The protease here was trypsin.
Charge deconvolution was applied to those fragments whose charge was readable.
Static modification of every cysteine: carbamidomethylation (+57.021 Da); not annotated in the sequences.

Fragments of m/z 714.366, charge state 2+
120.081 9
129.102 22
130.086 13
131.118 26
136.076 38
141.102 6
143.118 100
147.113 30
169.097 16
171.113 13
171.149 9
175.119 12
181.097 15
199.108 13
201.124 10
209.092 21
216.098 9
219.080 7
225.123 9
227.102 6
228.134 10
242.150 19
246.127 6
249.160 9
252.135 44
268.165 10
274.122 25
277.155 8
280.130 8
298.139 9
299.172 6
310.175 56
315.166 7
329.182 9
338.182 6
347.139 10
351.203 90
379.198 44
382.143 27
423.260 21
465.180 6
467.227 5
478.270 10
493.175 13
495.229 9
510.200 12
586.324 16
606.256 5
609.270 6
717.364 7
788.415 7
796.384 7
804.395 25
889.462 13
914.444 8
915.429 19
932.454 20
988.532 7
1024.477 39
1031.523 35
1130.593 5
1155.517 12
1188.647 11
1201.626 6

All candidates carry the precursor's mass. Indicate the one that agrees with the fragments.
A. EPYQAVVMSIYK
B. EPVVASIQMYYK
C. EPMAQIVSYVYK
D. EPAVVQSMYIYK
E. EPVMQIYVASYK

D
Match counts for b and y ions: 5 for A, 5 for B, 4 for C, 12 for D and 5 for E.

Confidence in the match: almost certain, 98%
Assigned peaks:
y1: 147.113
y2: 310.175
y3: 423.260
y4: 586.324
y5: 717.364
y6: 804.395
y7: 932.454
y8: 1031.523
y9: 1130.593
y10: 1201.626
b2: 227.102
b3: 298.139
y1-H2O: 129.102
y1-NH3: 130.086
y7-H2O: 914.444
y7-NH3: 915.429
b2-H2O: 209.092
b3-H2O: 280.130
b4-H2O: 379.198
b5-H2O: 478.270
a2: 199.108
internal PAV: 268.165
internal VQS: 315.166
internal QSM: 347.139
internal SMY: 382.143
internal SMYI: 495.229
internal QSMY: 510.200
immonium Y: 136.076